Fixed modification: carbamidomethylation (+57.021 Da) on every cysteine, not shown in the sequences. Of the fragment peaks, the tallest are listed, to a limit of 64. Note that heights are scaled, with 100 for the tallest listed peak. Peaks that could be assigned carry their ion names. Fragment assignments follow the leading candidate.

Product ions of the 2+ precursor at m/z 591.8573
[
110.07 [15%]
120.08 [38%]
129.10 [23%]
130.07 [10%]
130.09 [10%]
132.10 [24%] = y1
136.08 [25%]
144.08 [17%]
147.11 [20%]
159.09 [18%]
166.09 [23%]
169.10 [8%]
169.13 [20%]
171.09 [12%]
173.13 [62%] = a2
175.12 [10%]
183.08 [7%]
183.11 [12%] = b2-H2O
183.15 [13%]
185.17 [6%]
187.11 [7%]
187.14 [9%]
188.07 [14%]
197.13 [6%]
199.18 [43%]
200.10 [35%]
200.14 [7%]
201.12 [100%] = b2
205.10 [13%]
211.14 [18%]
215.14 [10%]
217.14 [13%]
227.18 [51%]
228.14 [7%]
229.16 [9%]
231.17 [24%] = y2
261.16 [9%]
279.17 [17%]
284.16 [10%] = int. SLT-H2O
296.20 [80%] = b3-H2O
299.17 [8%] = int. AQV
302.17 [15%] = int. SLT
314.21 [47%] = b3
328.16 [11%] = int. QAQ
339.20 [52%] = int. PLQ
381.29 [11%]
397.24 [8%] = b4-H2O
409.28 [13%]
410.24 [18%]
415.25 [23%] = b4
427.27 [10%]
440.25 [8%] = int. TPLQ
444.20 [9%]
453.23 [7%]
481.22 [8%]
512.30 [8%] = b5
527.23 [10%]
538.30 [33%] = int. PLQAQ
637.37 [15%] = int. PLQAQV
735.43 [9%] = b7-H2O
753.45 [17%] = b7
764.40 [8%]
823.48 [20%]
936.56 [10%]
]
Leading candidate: ISLTPLQAQVL
P(correct): 99%
Mods: none
Molecular formula: C54H95N13O16
Matched intensity: 46%
Bond coverage: 7 of 10
Observed mass: 1181.700 Da
Peptide ends: one end was not made by the enzyme
Order not fixed by the main ion series: I1-S2, L6-Q7, A8-Q9

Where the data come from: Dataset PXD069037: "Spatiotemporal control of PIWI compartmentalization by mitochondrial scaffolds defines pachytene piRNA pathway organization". The sample derives from Mus musculus. Sample details: material: testis; genotype: wild type; time: adult; extract: immunoprecipitate. Enzyme: trypsin. The instrument used was Q Exactive. Fragment m/z values are singly charged equivalents where a charge could be assigned, and as recorded otherwise.